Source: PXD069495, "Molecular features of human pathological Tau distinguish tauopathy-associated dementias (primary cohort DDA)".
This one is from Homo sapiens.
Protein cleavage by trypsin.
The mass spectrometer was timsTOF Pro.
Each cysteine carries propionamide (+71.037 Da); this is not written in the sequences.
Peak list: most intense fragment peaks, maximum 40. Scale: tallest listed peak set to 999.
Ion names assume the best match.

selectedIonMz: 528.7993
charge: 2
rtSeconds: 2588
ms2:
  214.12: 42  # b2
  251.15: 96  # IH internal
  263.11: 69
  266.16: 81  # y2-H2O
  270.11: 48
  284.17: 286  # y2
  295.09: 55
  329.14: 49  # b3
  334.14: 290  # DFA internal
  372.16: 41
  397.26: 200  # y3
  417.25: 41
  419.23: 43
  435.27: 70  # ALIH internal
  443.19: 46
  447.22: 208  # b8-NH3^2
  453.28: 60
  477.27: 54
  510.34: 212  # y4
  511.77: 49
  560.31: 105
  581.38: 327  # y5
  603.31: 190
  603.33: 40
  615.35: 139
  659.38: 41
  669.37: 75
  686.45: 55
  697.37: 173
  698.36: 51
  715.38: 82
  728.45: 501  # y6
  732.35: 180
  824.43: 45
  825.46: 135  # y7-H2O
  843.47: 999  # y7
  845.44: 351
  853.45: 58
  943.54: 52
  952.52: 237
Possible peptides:
  NVDFALIHK (prob. 99%)
Modified residues: none
Elemental formula: C49H77N13O13
Calculated mass: 1055.5764 Da
Cleavages seen: 6 of 8
Measured neutral mass: 1055.584 Da
Specificity: one end was not made by the enzyme